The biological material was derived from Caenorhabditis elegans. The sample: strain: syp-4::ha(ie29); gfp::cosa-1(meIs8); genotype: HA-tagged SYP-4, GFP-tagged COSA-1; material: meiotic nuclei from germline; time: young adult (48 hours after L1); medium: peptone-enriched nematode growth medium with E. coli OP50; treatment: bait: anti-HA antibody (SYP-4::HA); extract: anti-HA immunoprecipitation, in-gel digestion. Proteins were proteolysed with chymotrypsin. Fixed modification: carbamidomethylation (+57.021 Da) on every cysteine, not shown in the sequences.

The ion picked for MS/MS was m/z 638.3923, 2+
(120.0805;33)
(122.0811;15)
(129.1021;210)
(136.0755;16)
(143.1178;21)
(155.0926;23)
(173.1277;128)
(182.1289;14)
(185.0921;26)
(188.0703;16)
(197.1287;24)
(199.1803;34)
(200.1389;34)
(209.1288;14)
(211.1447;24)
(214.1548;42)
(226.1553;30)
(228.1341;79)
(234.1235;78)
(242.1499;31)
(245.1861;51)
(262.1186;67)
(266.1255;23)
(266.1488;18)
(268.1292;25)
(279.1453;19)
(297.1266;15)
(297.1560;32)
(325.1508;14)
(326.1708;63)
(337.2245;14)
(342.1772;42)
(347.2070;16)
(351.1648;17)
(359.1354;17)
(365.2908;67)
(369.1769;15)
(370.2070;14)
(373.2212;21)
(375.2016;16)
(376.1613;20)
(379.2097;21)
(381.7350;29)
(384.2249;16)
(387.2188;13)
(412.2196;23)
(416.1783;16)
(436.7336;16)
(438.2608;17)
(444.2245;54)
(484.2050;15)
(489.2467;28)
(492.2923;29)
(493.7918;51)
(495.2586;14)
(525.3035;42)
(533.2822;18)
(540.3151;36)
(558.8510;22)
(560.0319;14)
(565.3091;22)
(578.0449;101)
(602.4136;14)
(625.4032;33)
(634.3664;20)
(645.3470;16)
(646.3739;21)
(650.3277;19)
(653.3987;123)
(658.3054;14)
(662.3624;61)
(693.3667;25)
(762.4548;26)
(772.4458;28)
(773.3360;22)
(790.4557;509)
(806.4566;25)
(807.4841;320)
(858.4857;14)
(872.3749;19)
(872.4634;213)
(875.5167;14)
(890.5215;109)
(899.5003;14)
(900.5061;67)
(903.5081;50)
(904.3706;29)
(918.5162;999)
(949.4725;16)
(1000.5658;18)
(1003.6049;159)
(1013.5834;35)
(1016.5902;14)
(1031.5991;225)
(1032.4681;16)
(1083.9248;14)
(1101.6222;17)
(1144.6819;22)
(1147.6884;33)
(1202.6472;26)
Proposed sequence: KPGSGIIHQIIL
Est. probability: 0.99
PTMs: none
Chemical formula: C59H102N16O15
Precursor mass error: -0.8 ppm
Matched intensity: 50%
Bond coverage: 9 of 11
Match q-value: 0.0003
From protein: Probable aconitate hydratase, mitochondrial (aco-2, P34455)
Organism: Caenorhabditis elegans
Measured neutral mass: 1274.770 Da
Peak assignments:
b9 918.5162
b8 790.4557
b10 1031.5991
a10 1003.6049
b7 653.3987
a9 890.5215
b9-H2O 900.5061
y2 245.1861
int QI-CO 214.1548
int PGSGII 525.3035
b6 540.3151
b10-H2O 1013.5834
a7 625.4032
y11 1147.6884
int QI 242.1499
b2 226.1553
int IIHQ 492.2923
b8-H2O 772.4458
int PGSGI 412.2196
int HQ 266.1255
b11 1144.6819
int IHQ 379.2097
b3-NH3 266.1488
b2-NH3 209.1288
b4 370.2070
b8-NH3++ 387.2188